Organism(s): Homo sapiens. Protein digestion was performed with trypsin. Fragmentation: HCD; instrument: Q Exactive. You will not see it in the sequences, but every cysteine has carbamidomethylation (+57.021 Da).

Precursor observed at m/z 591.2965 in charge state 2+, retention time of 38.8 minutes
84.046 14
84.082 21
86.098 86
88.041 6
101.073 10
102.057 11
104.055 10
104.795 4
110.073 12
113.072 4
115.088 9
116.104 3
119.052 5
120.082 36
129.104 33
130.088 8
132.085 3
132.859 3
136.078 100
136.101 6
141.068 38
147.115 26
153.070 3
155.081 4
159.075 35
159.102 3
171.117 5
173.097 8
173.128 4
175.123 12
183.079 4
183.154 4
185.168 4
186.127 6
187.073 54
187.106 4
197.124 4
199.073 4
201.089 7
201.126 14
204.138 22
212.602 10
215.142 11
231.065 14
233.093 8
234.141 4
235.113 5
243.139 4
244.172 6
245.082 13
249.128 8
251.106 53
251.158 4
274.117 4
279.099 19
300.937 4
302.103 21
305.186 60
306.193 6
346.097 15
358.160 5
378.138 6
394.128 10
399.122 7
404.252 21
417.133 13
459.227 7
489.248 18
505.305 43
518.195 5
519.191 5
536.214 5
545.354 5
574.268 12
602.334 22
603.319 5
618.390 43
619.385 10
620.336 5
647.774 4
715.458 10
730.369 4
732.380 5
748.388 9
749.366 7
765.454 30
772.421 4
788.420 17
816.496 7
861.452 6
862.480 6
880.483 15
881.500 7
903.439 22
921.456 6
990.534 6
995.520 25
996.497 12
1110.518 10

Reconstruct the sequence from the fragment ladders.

A precursor at m/z 591.2965 with charge 2+ means a neutral mass of 1180.578 Da.

y ladder from the C-terminus, baseline water + proton = 19.018:
y1 147.115: +128.097 = K
y2 204.138: +57.023 = G
y3 305.186: +101.048 = T
y4 404.252: +99.066 = V
y5 505.305: +101.053 = T
y6 618.390: +113.085 = L/I
y7 765.454: +147.064 = F
y8 880.483: +115.029 = D
y9 995.520: +115.037 = D
Difference between MH+ and the last y ion: 186.07 = a gap that could be W, or A + D, or E + G

The b series goes from the N-terminus, and its starting value is a proton (1.007):
b 187.073: +186.066 = a gap that could be W, or A + D, or E + G
b 302.103: +115.030 = D
b 417.133: +115.030 = D

What the steps support is [186.066]DDFLTVTGK; they leave the rest open. Read L as L or I.

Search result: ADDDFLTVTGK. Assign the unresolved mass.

The gap of 186.066 is AD, calculated 186.064.
Total: 1180.561 Da calculated, 1180.578 Da from the precursor.

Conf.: very strong
Matched peaks: imm. L/I at 86.098; y3 at 305.186; b2 at 187.073; y6 at 618.390; y5 at 505.305; imm. F at 120.082; a2 at 159.075; y1-H2O at 129.104; y7 at 765.454; y1 at 147.115; y9 at 995.520; y2 at 204.138; b3 at 302.103; y4 at 404.252; imm. K-NH3 at 84.082; y9-H2O^2 at 489.248; y8 at 880.483; int(DD) at 231.065; int(TV) at 201.126; b4 at 417.133; int(LT) at 215.142; y1-NH3 at 130.088; b4-H2O at 399.122; y2-H2O at 186.127; imm. D at 88.041; y8-H2O at 862.480; y2-NH3 at 187.106